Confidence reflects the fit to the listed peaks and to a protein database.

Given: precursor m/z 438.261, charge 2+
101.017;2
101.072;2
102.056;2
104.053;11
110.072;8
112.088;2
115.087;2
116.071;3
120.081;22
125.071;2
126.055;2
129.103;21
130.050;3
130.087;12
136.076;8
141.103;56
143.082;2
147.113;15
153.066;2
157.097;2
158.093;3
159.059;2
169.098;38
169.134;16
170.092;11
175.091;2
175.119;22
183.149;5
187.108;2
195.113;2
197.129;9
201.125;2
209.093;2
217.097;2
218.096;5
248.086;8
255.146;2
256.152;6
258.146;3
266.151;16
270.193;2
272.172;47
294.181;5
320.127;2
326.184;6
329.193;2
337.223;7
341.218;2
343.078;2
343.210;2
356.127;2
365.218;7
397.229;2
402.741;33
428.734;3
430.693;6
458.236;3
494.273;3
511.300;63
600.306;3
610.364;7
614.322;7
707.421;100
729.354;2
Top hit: APPVPAPAR
Posterior probability: 55%
Next best: PAPVPAAPR (35%)
More than one peptide fits the precursor and some of the fragments.
What each peak is for the first candidate:
y7 707.421
y5 511.300
a2 141.103
b2 169.098
y8++ 402.741
y1 175.119
b3 266.151
internal PV-CO 169.134
internal PV 197.129
y6 610.364
b4 365.218
a4 337.223
y3-NH3 326.184
y5++ 256.152
internal PPV 294.181
y1-NH3 158.093
y5-NH3 494.273
y3 343.210
internal PP 195.113
imm. R-NH3 112.088

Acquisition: The sample was taken from Homo sapiens. The sample: material: cell line; strain: IGROV1CP. Spectra were acquired by HCD fragmentation.